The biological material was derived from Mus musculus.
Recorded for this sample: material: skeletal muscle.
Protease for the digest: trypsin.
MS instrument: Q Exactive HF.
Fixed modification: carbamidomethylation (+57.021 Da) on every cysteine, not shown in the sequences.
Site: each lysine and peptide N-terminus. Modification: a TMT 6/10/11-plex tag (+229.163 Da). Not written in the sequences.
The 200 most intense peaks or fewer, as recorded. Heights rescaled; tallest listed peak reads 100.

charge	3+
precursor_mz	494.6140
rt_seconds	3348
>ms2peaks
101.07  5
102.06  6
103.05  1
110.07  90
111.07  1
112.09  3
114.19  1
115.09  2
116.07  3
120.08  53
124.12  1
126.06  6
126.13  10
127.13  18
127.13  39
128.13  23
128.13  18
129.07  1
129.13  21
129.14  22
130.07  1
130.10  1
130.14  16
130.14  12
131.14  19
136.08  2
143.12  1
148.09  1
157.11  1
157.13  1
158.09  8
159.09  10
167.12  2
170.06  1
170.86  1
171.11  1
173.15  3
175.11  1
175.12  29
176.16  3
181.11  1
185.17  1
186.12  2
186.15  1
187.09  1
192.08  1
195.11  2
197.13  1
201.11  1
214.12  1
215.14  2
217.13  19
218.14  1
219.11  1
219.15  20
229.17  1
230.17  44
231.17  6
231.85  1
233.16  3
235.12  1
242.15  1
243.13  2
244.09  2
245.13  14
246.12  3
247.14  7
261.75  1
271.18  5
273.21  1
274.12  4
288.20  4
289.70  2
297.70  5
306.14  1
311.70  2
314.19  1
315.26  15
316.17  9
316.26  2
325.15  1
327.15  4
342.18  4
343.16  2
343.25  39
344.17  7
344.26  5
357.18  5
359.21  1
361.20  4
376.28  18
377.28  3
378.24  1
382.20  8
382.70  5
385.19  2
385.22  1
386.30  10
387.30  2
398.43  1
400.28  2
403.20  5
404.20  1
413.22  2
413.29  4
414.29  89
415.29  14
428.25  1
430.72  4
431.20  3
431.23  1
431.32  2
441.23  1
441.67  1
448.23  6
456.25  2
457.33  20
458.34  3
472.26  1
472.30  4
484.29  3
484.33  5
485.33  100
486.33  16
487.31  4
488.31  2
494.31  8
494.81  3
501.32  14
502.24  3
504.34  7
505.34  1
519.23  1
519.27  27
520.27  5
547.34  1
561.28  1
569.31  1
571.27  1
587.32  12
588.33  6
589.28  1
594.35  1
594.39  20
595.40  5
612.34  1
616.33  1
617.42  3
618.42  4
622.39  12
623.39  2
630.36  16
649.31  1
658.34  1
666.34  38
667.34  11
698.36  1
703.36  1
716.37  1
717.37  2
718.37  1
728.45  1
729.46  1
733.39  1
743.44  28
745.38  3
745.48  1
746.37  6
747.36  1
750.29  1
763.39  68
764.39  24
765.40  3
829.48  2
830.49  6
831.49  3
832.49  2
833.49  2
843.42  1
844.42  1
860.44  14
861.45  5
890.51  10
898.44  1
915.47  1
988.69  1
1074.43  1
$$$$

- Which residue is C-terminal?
  The residue is arginine (R).

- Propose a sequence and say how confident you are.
    LAAHPPFASWR 0.99

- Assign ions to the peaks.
  175.12 (y1); 361.20 (y2); 448.23 (y3); 519.27 (y4); 666.34 (y5); 763.39 (y6); 382.20 (y6²⁺); 860.44 (y7); 430.72 (y7²⁺); 343.25 (b1); 414.29 (b2); 485.33 (b3); 622.39 (b4); 311.70 (b4²⁺); 157.11 (y1-H2O); 158.09 (y1-NH3); 344.17 (y2-NH3); 431.20 (y3-NH3); 502.24 (y4-NH3); 649.31 (y5-NH3); 745.38 (y6-H2O); 746.37 (y6-NH3); 843.42 (y7-NH3); 561.28 (y10-H2O²⁺); 315.26 (a1); 386.30 (a2); 457.33 (a3); 594.39 (a4); 167.12 (internal PP-CO); 195.11 (internal PP); 217.13 (internal PF-CO); 219.11 (internal FA); 235.12 (internal HP); 245.13 (internal PF); 246.12 (internal SW-CO); 274.12 (internal SW); 306.14 (internal FAS); 316.17 (internal PFA); 342.18 (internal PPF); 403.20 (internal PFAS); 413.22 (internal PPFA); 110.07 (imm H); 112.09 (imm R-NH3); 120.08 (imm F); 159.09 (imm W); 230.17 (tag ion); 126.13 (reporter ion); 127.13 (reporter ion); 127.13 (reporter ion); 128.13 (reporter ion); 128.13 (reporter ion); 129.13 (reporter ion); 129.14 (reporter ion); 130.14 (reporter ion); 130.14 (reporter ion); 131.14 (reporter ion); 111.07 (imm H isotope); 218.14 (internal PF-CO isotope); 231.17 (tag ion isotope); 316.26 (a1 isotope); 344.26 (b1 isotope); 382.70 (y6²⁺ isotope); 387.30 (a2 isotope); 404.20 (internal PFAS isotope); 415.29 (b2 isotope); 458.34 (a3 isotope); 486.33 (b3 isotope); 520.27 (y4 isotope); 595.40 (a4 isotope); 623.39 (b4 isotope); 667.34 (y5 isotope); 747.36 (y6-NH3 isotope); 764.39 (y6 isotope); 765.40 (y6 2nd isotope); 844.42 (y7-NH3 isotope); 861.45 (y7 isotope)

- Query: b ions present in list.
  b1, b2, b3 and b4.

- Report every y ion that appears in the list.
  y1, y2, y3, y4, y5, y6 and y7.

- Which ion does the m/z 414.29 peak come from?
  Ion: b2. m/z: 414.29. Corresponds to the first 2 residues (LA), charge 1+.